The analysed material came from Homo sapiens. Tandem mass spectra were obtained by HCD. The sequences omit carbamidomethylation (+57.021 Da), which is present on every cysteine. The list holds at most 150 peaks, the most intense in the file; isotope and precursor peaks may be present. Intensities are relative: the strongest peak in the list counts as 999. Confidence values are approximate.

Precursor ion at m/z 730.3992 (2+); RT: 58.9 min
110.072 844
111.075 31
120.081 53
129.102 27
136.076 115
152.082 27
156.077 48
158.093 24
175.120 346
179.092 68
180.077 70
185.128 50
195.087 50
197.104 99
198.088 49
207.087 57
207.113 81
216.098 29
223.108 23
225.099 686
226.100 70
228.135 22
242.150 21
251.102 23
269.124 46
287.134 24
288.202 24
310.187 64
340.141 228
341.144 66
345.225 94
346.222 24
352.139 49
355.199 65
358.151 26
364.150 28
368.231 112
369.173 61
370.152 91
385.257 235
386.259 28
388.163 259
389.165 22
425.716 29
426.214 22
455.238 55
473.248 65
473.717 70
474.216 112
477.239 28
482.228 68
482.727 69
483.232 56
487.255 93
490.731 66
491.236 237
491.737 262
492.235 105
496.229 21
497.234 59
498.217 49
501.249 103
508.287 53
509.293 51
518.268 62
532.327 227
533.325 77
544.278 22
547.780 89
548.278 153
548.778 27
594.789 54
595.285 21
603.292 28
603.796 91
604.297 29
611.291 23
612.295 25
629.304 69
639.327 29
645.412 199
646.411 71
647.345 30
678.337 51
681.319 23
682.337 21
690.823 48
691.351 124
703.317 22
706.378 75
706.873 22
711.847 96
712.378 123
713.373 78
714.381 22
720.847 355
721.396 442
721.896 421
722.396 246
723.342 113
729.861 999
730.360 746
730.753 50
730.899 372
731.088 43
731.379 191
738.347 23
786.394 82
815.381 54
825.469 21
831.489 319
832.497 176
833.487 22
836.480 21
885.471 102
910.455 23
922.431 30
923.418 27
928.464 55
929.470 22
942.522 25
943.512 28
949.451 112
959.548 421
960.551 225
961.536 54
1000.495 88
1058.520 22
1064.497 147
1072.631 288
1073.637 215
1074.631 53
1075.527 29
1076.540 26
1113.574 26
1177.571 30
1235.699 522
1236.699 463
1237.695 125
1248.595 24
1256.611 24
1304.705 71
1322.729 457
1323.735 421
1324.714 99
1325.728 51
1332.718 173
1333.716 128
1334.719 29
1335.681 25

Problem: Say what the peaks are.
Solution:
* 175.12 = y1
* 288.20 = y2
* 385.26 = y3
* 532.33 = y4
* 645.41 = y5
* 831.49 = y6
* 959.55 = y7
* 1072.63 = y8
* 1235.70 = y9
* 1322.73 = y10
* 225.10 = b2
* 388.16 = b3
* 501.25 = b4
* 629.30 = b5
* 815.38 = b6
* 928.46 = b7
* 1075.53 = b8
* 158.09 = y1-NH3
* 368.23 = y3-NH3
* 942.52 = y7-NH3
* 1304.71 = y10-H2O
* 207.09 = b2-H2O
* 370.15 = b3-H2O
* 611.29 = b5-H2O
* 910.46 = b7-H2O
* 1058.52 = b8-NH3
* 197.10 = a2
* 721.40 = parent-H2O++
* 223.11 = int SY-CO
* 242.15 = int IQ
* 251.10 = int SY
* 110.07 = imm(H)
* 120.08 = imm(F)
* 136.08 = imm(Y)
* 111.08 = imm(H) M+1
* 226.10 = b2 M+1
* 386.26 = y3 M+1
* 389.17 = b3 M+1
* 646.41 = y5 M+1
* 721.90 = parent-H2O++ M+1
* 722.40 = parent-H2O++ M+2
* 832.50 = y6 M+1
* 929.47 = b7 M+1
* 960.55 = y7 M+1
* 1073.64 = y8 M+1
* 1074.63 = y8 M+2
* 1076.54 = b8 M+1
* 1236.70 = y9 M+1
* 1237.70 = y9 M+2
* 1323.74 = y10 M+1

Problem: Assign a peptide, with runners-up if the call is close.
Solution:
1. HSYIQWLFPLR	confident

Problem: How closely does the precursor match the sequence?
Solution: Error in ppm: +4.5 (calculated m/z 730.3959).

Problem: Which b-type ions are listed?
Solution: b2, b3, b4, b5, b6, b7 and b8.

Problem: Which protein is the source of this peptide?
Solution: Opioid growth factor receptor (OGFR, Q9NZT2), residues 128 to 138.